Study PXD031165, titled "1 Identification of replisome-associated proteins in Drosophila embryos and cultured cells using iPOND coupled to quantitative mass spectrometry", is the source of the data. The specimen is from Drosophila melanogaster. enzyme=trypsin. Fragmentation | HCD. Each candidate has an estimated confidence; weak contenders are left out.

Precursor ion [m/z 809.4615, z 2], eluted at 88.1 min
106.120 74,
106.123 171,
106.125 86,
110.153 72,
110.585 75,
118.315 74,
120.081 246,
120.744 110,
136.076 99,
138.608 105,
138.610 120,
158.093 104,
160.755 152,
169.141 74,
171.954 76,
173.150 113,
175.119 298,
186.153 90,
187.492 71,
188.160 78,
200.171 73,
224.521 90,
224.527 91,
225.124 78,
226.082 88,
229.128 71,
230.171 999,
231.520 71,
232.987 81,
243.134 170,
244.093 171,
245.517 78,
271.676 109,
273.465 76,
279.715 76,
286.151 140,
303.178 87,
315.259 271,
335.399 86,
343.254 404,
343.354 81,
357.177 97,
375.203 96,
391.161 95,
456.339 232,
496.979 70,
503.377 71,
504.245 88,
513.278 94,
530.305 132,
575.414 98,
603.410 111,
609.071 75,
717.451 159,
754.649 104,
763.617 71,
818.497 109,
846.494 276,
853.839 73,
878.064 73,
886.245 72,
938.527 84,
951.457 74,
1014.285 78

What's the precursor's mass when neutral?
Multiplying (m/z − 1.00728) by 2 gives a neutral mass of 1616.908 Da.

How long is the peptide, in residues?
Number of residues: 11.

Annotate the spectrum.
175.12 y1 +R, 303.18 y2 +Q, 530.31 y4 +NI, 343.25 b1 +[TMT6plex]-L, 456.34 b2 +L, 603.41 b3 +F, 717.45 b4 +N, 846.49 b5 +E, 158.09 y1-NH3, 286.15 y2-NH3, 513.28 y4-NH3, 315.26 a1, 575.41 a3, 818.50 a5, 357.18 internal-NEI, 375.20 internal-LFN, 391.16 internal-FNE, 504.25 internal-LFNE, 120.08 Imm-F, 230.17 cleaved tag

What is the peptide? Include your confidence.
[TMT6plex]-LLFNEIENIQR
Estimated probability: 99%